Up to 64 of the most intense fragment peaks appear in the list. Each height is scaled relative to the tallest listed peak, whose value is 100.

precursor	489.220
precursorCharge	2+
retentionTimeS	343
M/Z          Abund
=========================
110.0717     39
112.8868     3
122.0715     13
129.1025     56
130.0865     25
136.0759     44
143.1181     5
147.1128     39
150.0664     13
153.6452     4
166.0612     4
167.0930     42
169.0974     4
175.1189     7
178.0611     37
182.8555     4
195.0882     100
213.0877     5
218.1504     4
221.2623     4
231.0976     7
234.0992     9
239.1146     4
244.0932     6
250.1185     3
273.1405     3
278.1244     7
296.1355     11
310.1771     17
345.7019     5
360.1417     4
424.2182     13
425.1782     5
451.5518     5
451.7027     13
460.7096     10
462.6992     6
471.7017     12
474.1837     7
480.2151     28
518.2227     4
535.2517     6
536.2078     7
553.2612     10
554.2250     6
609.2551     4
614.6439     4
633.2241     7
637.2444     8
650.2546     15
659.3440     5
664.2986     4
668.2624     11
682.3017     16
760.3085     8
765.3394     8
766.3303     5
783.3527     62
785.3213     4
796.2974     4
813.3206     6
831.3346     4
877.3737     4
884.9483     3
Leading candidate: GHTEENYK (confidence 0.99)
PTMs: none | Chemical formula: C41H60N12O16 | Calculated mass: 976.4250 Da | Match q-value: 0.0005 | Neutral mass: 976.425 Da | Cleavage: one end was not made by the enzyme
Peak identities: y1 = 147.11, y2 = 310.18, y3 = 424.22, y4 = 553.26, y5 = 682.30, y6 = 783.35, y7^2 = 460.71, b2 = 195.09, b3 = 296.14, b4 = 425.18, b5 = 554.23, b6 = 668.26, b7 = 831.33, y1-H2O = 129.10, y1-NH3 = 130.09, y4-H2O = 535.25, y5-H2O = 664.30, y6-H2O = 765.34, y6-NH3 = 766.33, y7-H2O^2 = 451.70, b3-H2O = 278.12, b5-H2O = 536.21, b6-H2O = 650.25, b7-H2O = 813.32, a2 = 167.09, prec-H2O^2 = 480.22, int. TE-H2O = 213.09, int. TE = 231.10, int. HT = 239.11, int. EN = 244.09, int. TEE = 360.14, int. TEEN = 474.18, immonium H = 110.07, immonium Y = 136.08

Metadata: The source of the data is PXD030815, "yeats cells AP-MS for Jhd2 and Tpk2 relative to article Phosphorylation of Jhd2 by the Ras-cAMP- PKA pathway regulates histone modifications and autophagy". In terms of species, the sample is from Saccharomyces cerevisiae. The enzyme used for digestion was trypsin. Spectra were recorded on Q Exactive HF using HCD fragmentation.